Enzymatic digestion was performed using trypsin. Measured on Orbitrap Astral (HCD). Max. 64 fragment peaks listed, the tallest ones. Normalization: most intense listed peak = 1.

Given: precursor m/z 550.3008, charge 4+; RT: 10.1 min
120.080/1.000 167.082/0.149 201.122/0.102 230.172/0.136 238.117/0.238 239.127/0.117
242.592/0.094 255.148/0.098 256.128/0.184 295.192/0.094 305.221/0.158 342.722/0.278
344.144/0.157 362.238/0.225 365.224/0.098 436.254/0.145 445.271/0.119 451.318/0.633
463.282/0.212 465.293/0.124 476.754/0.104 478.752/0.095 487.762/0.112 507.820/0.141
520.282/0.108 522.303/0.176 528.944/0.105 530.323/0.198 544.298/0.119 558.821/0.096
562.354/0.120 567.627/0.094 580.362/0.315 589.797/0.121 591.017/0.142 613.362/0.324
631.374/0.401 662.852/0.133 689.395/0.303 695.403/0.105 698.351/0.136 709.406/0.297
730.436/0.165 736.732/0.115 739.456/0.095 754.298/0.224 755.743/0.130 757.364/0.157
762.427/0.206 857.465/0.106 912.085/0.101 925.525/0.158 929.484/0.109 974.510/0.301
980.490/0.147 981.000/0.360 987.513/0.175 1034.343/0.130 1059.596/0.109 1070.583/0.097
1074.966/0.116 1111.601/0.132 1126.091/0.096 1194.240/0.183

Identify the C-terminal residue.
Residue: lysine (K).

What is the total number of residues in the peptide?
Peptide length = 15 residues.

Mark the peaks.
451.318 y1 +K(tmtpro), 580.362 y2 +E, 709.406 y3 +E, 1111.601 y7, 362.238 b1 +(tmtpro)-G, 530.323 b3 +PA, 631.374 b4 +T, 730.436 b5 +V, 974.510 b7 +ED, 562.354 y2-H2O, 613.362 b4-H2O, 238.117 int PSA-H2O, 256.128 int PSA, 344.144 int VED, 120.080 F immonium

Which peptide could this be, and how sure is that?
  (tmtpro)-GPATVEDLPSAFEEK(tmtpro)	0.99